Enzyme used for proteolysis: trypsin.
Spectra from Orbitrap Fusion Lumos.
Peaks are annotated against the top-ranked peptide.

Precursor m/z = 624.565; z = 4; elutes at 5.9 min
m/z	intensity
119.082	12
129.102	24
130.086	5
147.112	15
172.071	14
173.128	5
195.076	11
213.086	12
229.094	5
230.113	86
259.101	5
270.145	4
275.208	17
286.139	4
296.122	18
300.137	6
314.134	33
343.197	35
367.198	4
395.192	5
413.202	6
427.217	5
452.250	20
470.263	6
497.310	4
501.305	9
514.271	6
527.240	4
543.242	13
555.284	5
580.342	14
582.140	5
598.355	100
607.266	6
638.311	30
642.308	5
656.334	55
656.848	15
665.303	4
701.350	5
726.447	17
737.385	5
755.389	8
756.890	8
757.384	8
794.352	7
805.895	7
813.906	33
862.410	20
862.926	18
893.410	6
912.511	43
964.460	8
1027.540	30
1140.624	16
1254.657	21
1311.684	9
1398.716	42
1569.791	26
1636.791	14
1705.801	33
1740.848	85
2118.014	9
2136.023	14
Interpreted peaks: 147.112 -> y1 +K | 275.208 -> y2 +K | 501.305 -> y4 +PE | 598.355 -> y5 +P | 726.447 -> y6 +K | 912.511 -> y8 +GE | 1027.540 -> y9 +D | 514.271 -> y9^2+ | 1140.624 -> y10 +L | 1254.657 -> y11 +N | 1311.684 -> y12 +G | 1398.716 -> y13 +S | 756.890 -> y14^2+ +N | 1569.791 -> y15 +G | 813.906 -> y16^2+ +G | 1740.848 -> y17 +N | 230.113 -> b2 +TQ | 343.197 -> b3 +I | 555.284 -> b5 +PD | 656.334 -> b6 +T | 755.389 -> b7 +V | 129.102 -> y1-H2O | 130.086 -> y1-NH3 | 580.342 -> y5-H2O | 862.410 -> y17-NH3^2+ | 2136.023 -> y21-NH3 | 213.086 -> b2-NH3 | 638.311 -> b6-H2O | 737.385 -> b7-H2O | 172.071 -> internal-NG | 229.094 -> internal-NGG | 259.101 -> internal-GNS | 286.139 -> internal-LDG | 296.122 -> internal-PDT-H2O | 314.134 -> internal-PDT | 413.202 -> internal-PDTV | 427.217 -> internal-IPDT | 452.250 -> internal-EKPP
Peptide call: TQIPDTVNGGNSGNLDGEKPPEKK
Confidence: 0.99
Close rivals: none close
Modified residues: none
Formula: C104H171N31O40
Monoisotopic mass: 2494.2300 Da
Intensity explained: 80%
Cleavages seen: 19 of 23
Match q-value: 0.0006
Measured neutral mass: 2494.231 Da